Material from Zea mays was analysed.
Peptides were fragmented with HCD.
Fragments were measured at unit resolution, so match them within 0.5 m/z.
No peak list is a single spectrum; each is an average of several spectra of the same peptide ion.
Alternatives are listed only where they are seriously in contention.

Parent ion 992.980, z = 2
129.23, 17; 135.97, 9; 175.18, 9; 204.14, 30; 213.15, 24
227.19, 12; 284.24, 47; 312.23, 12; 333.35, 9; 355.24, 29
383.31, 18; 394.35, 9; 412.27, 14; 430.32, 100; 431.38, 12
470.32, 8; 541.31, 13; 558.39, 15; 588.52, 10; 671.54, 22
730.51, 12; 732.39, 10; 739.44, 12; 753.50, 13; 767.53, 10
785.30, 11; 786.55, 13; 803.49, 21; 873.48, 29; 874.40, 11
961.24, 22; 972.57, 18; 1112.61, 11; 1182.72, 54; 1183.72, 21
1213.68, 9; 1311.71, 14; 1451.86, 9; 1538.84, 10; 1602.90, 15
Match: APDVSGM(ox)EPLVSDLQPEGK
Confidence: confident
Modifications: oxidation on M7
Calculated monoisotopic mass: 1983.9459 Da
Bonds covered: 13 of 18
Order not fixed by the main ion series: A1-D3, G6-M7, P9-L10, G18-K19
Peak labels: 129.23 y1-H2O, 204.14 y2, 284.24 b3, 333.35 y3, 355.24 a4, 383.31 b4, 412.27 y4-H2O, 430.32 y4, 431.38 y4 13C, 470.32 b5, 541.31 y5-NH3, 558.39 y5, 671.54 y6, 785.30 b8-H2O, 786.55 y7, 803.49 b8, 873.48 y8, 874.40 y8 13C, 972.57 y9, 1112.61 b11, 1182.72 y11, 1183.72 y11 13C, 1311.71 y12, 1538.84 b15-NH3, 1602.90 y15